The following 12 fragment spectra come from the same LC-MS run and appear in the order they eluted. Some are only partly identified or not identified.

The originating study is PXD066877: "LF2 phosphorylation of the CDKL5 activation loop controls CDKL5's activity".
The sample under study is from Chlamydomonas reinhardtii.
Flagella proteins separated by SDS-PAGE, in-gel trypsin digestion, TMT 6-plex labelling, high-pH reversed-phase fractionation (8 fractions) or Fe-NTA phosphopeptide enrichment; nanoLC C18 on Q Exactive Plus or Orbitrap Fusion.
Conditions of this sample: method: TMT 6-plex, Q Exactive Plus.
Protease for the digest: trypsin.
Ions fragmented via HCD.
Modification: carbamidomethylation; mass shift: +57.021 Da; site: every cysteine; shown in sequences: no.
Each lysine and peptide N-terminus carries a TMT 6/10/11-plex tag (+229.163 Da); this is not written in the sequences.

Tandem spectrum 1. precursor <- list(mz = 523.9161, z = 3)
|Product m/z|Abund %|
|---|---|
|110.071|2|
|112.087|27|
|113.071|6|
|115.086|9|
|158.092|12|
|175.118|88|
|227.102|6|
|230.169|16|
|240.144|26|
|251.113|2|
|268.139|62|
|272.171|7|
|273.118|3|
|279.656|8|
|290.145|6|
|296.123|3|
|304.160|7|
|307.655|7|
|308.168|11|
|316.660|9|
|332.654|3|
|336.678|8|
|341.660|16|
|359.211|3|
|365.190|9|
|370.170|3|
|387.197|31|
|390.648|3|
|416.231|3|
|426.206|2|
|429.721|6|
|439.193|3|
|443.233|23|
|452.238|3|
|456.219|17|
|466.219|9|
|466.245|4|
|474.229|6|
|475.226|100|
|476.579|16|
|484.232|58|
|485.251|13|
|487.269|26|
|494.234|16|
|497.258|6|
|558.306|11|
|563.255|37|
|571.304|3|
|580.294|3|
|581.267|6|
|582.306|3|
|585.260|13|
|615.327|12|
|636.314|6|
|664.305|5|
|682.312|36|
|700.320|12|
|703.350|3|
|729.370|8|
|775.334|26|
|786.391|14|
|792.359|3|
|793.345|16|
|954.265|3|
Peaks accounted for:
175.118	y1
112.087	R-NH3 immonium
487.269	b3
230.169	whole tag
786.391	b8
158.092	y1-NH3
615.327	b5
308.168	y6-H3PO4(2+)
558.306	b4
279.656	y5-H3PO4(2+)
729.370	b7
359.211	b1
416.231	b2
Best hit: EGAAGGGGAGTS[Phospho]GRR
Conf.: 70%
Runners-up: EGAAGGGGAGT[Phospho]SGRR - 30%
These differ only in where the modification sits.
Protein match: Calpain catalytic domain-containing protein (CHLRE_17g728300v5, A0A2K3CQR8)

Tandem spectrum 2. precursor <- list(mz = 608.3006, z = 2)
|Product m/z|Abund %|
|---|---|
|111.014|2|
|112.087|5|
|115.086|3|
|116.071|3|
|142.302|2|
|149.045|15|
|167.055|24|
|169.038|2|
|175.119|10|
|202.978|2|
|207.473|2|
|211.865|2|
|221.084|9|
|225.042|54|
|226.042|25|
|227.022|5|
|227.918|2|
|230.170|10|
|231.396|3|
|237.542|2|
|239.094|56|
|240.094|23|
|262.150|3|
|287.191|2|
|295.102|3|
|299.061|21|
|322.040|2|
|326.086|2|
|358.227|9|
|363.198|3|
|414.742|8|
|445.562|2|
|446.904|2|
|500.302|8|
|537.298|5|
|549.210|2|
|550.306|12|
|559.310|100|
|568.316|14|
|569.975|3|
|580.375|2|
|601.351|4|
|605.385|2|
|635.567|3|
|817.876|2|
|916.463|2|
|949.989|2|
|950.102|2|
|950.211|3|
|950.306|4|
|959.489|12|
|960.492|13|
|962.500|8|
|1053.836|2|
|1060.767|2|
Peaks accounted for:
559.310	parent-H3PO4(2+)
230.170	whole tag
175.119	y1
358.227	b2
500.302	b4
112.087	R-NH3 immonium
601.351	b5
363.198	y3
262.150	y2
287.191	b1
Best hit: GAAATAT[Phospho]TSR
Conf.: 85%
Runners-up: GAAAT[Phospho]ATTSR - 10%
These differ only in where the modification sits.
Mass error: +0.6 ppm; Intensity explained: 29%; Protein match: Kinesin motor domain-containing protein (CHLRE_10g424300v5, A0A2K3D9E0)

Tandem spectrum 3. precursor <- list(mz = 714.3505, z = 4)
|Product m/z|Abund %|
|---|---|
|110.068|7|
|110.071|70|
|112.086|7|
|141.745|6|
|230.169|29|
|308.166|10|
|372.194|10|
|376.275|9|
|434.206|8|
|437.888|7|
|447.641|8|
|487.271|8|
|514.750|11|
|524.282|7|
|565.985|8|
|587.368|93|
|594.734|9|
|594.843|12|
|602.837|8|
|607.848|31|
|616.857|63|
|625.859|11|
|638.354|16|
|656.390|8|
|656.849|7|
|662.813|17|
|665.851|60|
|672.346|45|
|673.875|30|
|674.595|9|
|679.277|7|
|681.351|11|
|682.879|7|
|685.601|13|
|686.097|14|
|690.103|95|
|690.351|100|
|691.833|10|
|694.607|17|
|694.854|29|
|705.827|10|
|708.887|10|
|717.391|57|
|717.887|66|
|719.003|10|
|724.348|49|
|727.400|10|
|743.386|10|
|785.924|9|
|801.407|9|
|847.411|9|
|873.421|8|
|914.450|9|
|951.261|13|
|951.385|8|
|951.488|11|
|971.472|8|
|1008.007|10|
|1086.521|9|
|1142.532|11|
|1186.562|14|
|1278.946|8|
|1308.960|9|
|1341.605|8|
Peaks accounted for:
587.368	y4
110.071	H immonium
717.887	y13-H3PO4(2+) iso1
717.391	y13-H3PO4(2+)
672.346	b6
673.875	y12-H3PO4(2+)
230.169	whole tag
638.354	y11-H3PO4(2+)
1186.562	b14
705.827	b16(2+)
743.386	b7
785.924	y14-H3PO4(2+)
914.450	b10
376.275	y1
656.390	y5-H3PO4
487.271	b3
971.472	b11
602.837	y10-H3PO4(2+)
873.421	y6-H2O
112.086	R-NH3 immonium
Best hit: AGEGAGAGGGGGGTHSAAASRPHS[Phospho]PGGK
Conf.: 85%
Mass error: +1.9 ppm; Intensity explained: 39%; Protein match: SAM domain-containing protein (CHLRE_02g111850v5, A0A2K3E336)

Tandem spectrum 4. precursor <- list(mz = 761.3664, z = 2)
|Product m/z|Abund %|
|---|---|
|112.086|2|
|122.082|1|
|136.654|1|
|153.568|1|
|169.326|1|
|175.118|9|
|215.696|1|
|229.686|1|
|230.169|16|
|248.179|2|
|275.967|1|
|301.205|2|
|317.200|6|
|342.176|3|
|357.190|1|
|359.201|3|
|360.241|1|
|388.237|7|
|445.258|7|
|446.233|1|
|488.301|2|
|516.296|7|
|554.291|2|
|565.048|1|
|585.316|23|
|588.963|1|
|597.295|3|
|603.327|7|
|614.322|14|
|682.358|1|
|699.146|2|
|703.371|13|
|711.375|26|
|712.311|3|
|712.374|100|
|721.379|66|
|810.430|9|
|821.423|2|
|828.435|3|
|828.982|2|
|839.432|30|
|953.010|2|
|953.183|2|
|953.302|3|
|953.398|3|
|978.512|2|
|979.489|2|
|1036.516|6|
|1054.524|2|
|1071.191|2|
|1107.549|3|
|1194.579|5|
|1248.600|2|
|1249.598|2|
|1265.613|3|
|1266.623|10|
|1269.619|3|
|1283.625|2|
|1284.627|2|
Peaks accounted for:
712.374	parent-H3PO4(2+)
839.432	y8
585.316	b5-H3PO4
230.169	whole tag
614.322	y6
810.430	b7-H3PO4
175.118	y1
388.237	b2
445.258	b3
516.296	b4
317.200	b1
1036.516	y11-H3PO4
342.176	y3-NH3
359.201	y3
597.295	y6-NH3
1107.549	y12-H3PO4
978.512	b9-H3PO4
112.086	R-NH3 immonium
979.489	y10-H3PO4
488.301	a4
821.423	y8-H2O
446.233	y4
360.241	a2
Best hit: SAGAS[Phospho]PQPASPSR
Conf.: 99%
Mass error: -0.3 ppm; Intensity explained: 58%; Protein match: Uncharacterized protein (CHLRE_03g185150v5, A8IRJ4)

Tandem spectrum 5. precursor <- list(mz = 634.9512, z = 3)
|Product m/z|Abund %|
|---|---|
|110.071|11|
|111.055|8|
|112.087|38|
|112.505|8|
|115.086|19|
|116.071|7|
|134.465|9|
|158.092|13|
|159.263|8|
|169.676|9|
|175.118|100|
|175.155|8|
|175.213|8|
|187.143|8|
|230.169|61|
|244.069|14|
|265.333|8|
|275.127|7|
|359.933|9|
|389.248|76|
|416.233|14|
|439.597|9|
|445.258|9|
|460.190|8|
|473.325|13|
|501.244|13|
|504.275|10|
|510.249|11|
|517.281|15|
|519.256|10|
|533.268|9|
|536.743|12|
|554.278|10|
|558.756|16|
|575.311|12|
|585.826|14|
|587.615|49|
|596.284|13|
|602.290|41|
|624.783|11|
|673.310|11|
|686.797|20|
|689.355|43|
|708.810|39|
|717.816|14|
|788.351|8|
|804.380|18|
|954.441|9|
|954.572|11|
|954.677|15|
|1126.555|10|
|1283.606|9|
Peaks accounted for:
175.118	y1
389.248	y3
230.169	whole tag
689.355	y6
602.290	parent-H3PO4(3+)
708.810	b12-H3PO4(2+)
112.087	R-NH3 immonium
804.380	y7
558.756	b9-H3PO4(2+)
517.281	b3
416.233	b2
158.092	y1-NH3
501.244	b8-H3PO4(2+)
575.311	y5
504.275	y4
Best hit: GETSGRS[Phospho]DDNADTIR
Conf.: 60%
Runners-up: GETS[Phospho]GRSDDNADTIR - 35%
These differ only in where the modification sits.

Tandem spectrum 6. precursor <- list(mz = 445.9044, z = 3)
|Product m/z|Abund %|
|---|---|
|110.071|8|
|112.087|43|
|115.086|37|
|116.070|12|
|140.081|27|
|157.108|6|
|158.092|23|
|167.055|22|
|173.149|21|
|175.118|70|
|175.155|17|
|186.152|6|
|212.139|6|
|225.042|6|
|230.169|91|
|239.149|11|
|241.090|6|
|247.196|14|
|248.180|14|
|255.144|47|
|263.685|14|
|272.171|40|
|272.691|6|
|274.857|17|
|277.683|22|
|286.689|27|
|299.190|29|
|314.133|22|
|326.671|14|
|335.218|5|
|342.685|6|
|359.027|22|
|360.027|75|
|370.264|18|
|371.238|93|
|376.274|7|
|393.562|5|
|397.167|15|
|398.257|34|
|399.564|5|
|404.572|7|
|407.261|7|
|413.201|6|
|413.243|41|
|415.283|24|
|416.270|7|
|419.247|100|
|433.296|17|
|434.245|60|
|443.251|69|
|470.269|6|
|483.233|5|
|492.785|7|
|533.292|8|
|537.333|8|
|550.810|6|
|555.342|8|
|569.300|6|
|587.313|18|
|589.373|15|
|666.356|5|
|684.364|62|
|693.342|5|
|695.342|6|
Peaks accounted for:
371.238	y3
230.169	whole tag
175.118	y1
684.364	y6
434.245	b6-H3PO4(2+)
255.144	y2-NH3
112.087	R-NH3 immonium
413.243	parent-H3PO4(3+)
272.171	y2
398.257	b2-H3PO4
158.092	y1-NH3
277.683	b3-H3PO4(2+)
314.133	int PTD
587.313	y5
397.167	b1
326.671	b3(2+)
157.108	y1-H2O
470.269	y8(2+)
342.685	y6(2+)
569.300	y5-H2O
413.201	int PTDV
483.233	b6(2+)
666.356	y6-H2O
Best hit: S[Phospho]VRPTDVPR
Conf.: 99%
Mass error: +0.2 ppm; Intensity explained: 50%; Protein match: Uncharacterized protein (CHLRE_01g009800v5, A8JCZ9)

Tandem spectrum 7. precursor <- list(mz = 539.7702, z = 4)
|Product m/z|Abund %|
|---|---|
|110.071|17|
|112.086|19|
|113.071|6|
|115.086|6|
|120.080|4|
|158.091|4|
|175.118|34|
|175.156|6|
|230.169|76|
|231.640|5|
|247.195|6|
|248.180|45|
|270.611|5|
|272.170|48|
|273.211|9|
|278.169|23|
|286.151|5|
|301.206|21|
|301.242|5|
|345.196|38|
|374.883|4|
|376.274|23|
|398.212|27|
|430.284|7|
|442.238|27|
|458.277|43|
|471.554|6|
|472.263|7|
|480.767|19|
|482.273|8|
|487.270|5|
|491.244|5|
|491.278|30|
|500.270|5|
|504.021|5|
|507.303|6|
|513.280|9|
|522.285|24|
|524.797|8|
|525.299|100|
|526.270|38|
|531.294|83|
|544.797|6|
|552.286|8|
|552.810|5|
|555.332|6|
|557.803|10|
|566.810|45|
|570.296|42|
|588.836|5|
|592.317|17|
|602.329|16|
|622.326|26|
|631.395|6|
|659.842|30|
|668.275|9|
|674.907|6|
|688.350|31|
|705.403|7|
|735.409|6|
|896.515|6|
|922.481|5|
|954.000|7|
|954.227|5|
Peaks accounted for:
531.294	b8(2+)
230.169	whole tag
272.170	y2
566.810	b9(2+)
570.296	y6-H3PO4
175.118	y1
688.350	b12(2+)
659.842	b11(2+)
442.238	y4-H3PO4
522.285	b8-H2O(2+)
480.767	b7(2+)
112.086	R-NH3 immonium
602.329	b10(2+)
557.803	b9-H2O(2+)
668.275	y6
513.280	y5-H3PO4
270.611	y4(2+)
158.091	y1-NH3
Best hit: RTTPSSTTAADGLGATS[Phospho]PR
Conf.: 90%
Runners-up: RTTPSSTTAADGLGAT[Phospho]SPR - 5%
These differ only in where the modification sits.
Mass error: +2.0 ppm; Intensity explained: 45%; Protein match: Uncharacterized protein (CHLRE_12g555378v5, A0A2K3D742)

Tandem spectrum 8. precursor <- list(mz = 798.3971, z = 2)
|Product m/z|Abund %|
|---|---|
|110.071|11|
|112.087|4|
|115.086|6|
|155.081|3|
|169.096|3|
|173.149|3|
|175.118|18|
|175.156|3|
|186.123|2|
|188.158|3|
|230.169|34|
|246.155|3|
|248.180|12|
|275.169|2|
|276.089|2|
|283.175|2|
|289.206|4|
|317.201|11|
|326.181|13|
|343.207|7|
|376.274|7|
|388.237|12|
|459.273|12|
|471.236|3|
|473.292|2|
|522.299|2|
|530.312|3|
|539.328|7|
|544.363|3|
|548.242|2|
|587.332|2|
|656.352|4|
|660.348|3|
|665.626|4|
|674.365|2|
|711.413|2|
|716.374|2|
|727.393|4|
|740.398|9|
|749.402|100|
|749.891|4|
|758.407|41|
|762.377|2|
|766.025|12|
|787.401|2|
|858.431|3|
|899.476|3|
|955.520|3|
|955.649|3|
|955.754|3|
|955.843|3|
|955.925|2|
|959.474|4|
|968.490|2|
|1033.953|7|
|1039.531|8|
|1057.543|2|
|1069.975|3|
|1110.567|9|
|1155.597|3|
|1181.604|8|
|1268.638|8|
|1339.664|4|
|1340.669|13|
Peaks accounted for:
749.402	parent-H3PO4(2+)
230.169	whole tag
175.118	y1
326.181	y3-NH3
459.273	b3
388.237	b2
317.201	b1
1110.567	y12-H3PO4
1181.604	y13-H3PO4
1039.531	y11-H3PO4
343.207	y3
539.328	y5
959.474	b9-H3PO4
656.352	b6-H3PO4
112.087	R-NH3 immonium
289.206	a1
530.312	b4
899.476	y9
246.155	y2
858.431	b8-H3PO4
169.096	int PA
1155.597	b11-H3PO4
711.413	y7
787.401	b7-H3PO4
522.299	y5-NH3
968.490	y10-H3PO4
Best hit: SAAAS[Phospho]GMATPVPAR
Conf.: 99%
Mass error: +3.5 ppm; Intensity explained: 58%; Protein match: Cyclic nucleotide-binding domain-containing protein (CHLRE_16g674550v5, A0A2K3CVH6)

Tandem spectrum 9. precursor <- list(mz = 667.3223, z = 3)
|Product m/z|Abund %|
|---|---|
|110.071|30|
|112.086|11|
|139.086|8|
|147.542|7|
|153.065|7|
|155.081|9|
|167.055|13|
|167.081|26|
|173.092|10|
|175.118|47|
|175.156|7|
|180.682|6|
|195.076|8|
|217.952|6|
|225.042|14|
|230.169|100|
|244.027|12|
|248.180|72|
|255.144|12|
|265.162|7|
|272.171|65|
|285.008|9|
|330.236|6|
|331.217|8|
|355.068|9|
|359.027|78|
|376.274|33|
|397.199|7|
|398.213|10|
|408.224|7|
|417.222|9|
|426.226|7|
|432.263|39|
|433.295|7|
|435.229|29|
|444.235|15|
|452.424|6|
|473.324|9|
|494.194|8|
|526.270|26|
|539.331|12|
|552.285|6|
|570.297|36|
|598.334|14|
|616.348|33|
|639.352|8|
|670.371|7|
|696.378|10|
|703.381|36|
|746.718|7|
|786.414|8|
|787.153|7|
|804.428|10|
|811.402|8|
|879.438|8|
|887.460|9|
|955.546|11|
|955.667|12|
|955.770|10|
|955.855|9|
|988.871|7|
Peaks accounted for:
230.169	whole tag
272.171	y2
175.118	y1
432.263	b2
570.297	y6-H3PO4
703.381	b5
616.348	b4
598.334	b4-H2O
255.144	y2-NH3
112.086	R-NH3 immonium
804.428	b6
887.460	b7-H2O
786.414	b6-H2O
331.217	b1
Best hit: TTPSSTTAADGLGATS[Phospho]PR
Conf.: 80%
Runners-up: TTPSSTTAADGLGAT[Phospho]SPR - 5%
These differ only in where the modification sits.
Protein match: Uncharacterized protein (CHLRE_12g555378v5, A0A2K3D742)

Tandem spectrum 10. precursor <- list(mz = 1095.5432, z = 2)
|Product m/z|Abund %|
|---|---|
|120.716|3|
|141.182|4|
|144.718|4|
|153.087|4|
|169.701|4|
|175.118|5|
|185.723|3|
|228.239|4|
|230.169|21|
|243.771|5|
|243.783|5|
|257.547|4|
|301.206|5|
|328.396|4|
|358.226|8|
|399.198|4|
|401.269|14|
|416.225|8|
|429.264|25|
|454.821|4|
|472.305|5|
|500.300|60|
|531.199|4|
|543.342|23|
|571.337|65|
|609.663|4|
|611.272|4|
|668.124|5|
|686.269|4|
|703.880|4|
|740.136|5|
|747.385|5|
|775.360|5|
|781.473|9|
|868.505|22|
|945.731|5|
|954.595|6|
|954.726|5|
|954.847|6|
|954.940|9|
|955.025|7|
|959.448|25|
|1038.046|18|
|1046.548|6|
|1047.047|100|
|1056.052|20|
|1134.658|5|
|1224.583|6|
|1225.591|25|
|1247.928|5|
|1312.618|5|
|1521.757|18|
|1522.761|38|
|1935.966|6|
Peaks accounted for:
571.337	b5
500.300	b4
959.448	y11
429.264	b3
543.342	a5
868.505	b8
230.169	whole tag
1521.757	y17-H3PO4
401.269	a3
781.473	b7
416.225	y4
358.226	b2
1224.583	y14-H3PO4
1046.548	parent-H3PO4(2+)
775.360	y9
301.206	b1
175.118	y1
472.305	a4
399.198	y4-NH3
Best hit: AGAAAPLSPVS[Phospho]PSGSGASPSGR
Conf.: 98%
Mass error: +1.7 ppm; Intensity explained: 49%; Protein match: Leucine-rich repeat-containing protein 51 (CHLRE_03g174250v5, A8IE76)

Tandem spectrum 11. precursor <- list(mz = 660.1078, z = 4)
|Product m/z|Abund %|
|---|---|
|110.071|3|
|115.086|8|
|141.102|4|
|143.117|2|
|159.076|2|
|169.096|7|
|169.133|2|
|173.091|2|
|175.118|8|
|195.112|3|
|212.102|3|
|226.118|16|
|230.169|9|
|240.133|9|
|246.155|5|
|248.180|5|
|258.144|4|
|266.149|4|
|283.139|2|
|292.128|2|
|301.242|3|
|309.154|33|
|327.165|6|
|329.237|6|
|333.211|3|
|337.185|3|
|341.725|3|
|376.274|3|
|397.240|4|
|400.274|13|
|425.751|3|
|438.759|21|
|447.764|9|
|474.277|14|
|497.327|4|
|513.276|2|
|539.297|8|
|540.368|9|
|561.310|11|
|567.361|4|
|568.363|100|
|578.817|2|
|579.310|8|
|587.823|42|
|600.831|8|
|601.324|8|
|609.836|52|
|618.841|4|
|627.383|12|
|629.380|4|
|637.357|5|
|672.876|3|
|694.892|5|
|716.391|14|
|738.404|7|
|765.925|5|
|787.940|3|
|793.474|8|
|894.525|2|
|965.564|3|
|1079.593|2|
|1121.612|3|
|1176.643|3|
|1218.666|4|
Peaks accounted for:
568.363	b4
609.836	y13-H3PO4(2+)
309.154	int PQT-H2O
226.118	int PQ
400.274	b2
561.310	y12-H3PO4(2+)
540.368	a4
230.169	whole tag
240.133	int APA
175.118	y1
793.474	b6
169.096	int AP
738.404	y16-H3PO4(2+)
329.237	b1
327.165	int PQT
246.155	y2
694.892	y15-H3PO4(2+)
497.327	b3
266.149	int PAP
1218.666	y13-H3PO4
258.144	int AVS
141.102	int AP-CO
965.564	b8
1121.612	y12-H3PO4
195.112	int PP
337.185	int APAP
787.940	y17-H3PO4(2+)
301.242	a1
894.525	b7
173.091	int TA
513.276	y5-H3PO4
159.076	int SA
Best hit: VAPAPQTAVSAVPPAAGGVRPTS[Phospho]AR
Conf.: 75%
Runners-up: VAPAPQTAVSAVPPAAGGVRPT[Phospho]SAR - 25%
These differ only in where the modification sits.
Protein match: Ion transport domain-containing protein (CHLRE_07g330400v5, A0A2K3DJW6)

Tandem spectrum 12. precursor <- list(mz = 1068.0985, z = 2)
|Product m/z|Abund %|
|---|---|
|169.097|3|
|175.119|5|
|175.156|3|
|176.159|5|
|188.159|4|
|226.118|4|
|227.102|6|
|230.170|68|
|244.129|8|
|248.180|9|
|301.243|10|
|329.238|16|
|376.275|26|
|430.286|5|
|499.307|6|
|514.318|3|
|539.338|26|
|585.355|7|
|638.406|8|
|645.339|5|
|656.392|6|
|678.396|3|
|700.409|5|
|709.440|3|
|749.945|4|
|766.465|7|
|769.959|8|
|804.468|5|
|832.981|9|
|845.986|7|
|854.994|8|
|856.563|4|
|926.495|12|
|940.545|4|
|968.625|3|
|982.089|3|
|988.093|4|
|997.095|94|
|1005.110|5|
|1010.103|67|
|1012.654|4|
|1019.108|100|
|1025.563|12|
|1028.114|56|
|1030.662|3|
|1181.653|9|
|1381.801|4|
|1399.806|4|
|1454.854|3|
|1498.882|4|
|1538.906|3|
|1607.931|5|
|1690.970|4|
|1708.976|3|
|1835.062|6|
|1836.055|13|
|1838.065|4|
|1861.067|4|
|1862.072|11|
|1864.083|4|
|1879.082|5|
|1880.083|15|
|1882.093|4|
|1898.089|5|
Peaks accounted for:
1019.108	parent-H3PO4(2+)
230.170	whole tag
539.338	y2
376.275	y1
329.238	b1
926.495	y6
1025.563	y7
301.243	a1
1181.653	y9
769.959	y10(2+)
854.994	y12-H3PO4(2+)
638.406	y3
766.465	y5
499.307	b3-H3PO4
1607.931	y11-H3PO4
804.468	y11-H3PO4(2+)
430.286	b2
700.409	b10-H3PO4(2+)
856.563	b4-H3PO4
1012.654	b6-H3PO4
749.945	b11-H3PO4(2+)
1498.882	b11-H3PO4
1399.806	b10-H3PO4
1538.906	y10
709.440	y4
1708.976	y12-H3PO4
Best hit: VTS[Phospho]KGVVCGAVYK
Conf.: 99%
Mass error: -0.3 ppm; Intensity explained: 47%; Protein match: Uncharacterized protein (CHLRE_16g680700v5, A8J3W1)